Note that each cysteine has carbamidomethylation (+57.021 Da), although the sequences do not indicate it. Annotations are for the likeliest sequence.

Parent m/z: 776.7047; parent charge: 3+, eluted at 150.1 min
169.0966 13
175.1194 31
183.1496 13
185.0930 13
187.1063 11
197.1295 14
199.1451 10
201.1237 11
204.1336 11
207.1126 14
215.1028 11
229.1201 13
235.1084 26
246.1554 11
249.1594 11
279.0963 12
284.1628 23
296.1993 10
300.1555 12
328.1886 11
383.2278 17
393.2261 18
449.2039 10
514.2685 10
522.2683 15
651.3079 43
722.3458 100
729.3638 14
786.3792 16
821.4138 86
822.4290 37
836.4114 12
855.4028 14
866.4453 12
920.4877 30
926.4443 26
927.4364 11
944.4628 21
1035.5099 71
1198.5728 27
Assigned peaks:
175.1194: y1 +R
246.1554: y2 +A
393.2261: y3 +F
522.2683: y4 +E
651.3079: y5 +E
722.3458: y6 +A
821.4138: y7 +V
920.4877: y8 +V
1035.5099: y9 +D
1198.5728: y10 +Y
185.0930: b2 +SP
284.1628: b3 +V
383.2278: b4 +V
514.2685: b5 +M
729.3638: b8 +SGA
786.3792: b9 +G
944.4628: b11 +SA
855.4028: b10-H2O
926.4443: b11-H2O
187.1063: internal DV-CO
197.1295: internal PV
199.1451: internal VV
215.1028: internal DV
279.0963: internal YD
296.1993: internal PVV
300.1555: internal VAE
Interpretation: SPVVMSGAGSAWYDVVAEEFAR (0.99)
Error: +1.3 ppm | Share of listed intensity explained: 76% | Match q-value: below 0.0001 | Taxon: Cupriavidus metallidurans | Neutral mass: 2327.092 Da

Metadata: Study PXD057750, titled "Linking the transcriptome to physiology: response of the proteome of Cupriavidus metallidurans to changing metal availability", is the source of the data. This one is from Cupriavidus metallidurans CH34. The sample: medium: Tris-buffered mineral salt medium with sodium gluconate. Protease for the digest: trypsin. Acquisition details: instrument Orbitrap Exploris 480, fragmentation HCD.